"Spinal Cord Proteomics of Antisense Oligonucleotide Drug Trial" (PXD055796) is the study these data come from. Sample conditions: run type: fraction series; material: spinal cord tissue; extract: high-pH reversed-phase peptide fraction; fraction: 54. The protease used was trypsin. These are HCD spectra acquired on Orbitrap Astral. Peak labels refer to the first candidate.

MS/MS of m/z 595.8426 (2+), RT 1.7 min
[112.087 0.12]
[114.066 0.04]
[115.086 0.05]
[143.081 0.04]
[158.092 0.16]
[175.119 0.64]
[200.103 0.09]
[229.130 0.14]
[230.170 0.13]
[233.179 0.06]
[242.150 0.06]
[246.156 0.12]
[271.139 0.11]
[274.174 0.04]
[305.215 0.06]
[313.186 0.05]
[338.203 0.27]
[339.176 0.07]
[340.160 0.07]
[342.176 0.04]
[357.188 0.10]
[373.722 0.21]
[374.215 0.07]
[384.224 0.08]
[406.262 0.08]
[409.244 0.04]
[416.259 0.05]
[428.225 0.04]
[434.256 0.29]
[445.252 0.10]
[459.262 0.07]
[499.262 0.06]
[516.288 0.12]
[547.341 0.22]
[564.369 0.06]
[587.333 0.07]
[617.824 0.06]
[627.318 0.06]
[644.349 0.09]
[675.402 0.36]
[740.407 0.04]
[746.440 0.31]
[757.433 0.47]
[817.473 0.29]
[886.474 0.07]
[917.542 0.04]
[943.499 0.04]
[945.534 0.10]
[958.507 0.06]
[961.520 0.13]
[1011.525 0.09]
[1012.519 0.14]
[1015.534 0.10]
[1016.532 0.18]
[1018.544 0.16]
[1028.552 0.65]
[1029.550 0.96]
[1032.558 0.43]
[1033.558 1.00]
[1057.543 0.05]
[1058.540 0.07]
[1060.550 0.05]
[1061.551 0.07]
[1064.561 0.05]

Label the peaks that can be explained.
175.119	y1 +R
246.156	y2 +A
374.215	y3 +Q
445.252	y4 +A
516.288	y5 +A
644.349	y6 +Q
757.433	y7 +L
434.256	b1 +[TMTpro]-E
547.341	b2 +L
675.402	b3 +Q
746.440	b4 +A
817.473	b5 +A
945.534	b6 +Q
158.092	y1-17
229.130	y2-17
357.188	y3-17
428.225	y4-17
499.262	y5-17
627.318	y6-17
740.407	y7-17
406.262	a1
917.542	a6
587.333	precursor-17^2
271.139	int. QAA
313.186	int. LQA
342.176	int. AAQA
384.224	int. LQAA
112.087	Imm-R-17
305.215	intact tag

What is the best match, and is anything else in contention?
[TMTpro]-ELQAAQAR 0.99

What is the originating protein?
Apolipoprotein E (APOE, P02649), residues 114 to 121; it is shared, with other genes numbering 1.

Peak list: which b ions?
b1, b2, b3, b4, b5 and b6.

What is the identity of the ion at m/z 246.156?
The ion observed at m/z 246.156 is y2. It represents the last 2 residues (AR), charge 1+.

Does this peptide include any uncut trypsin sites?
No site was missed.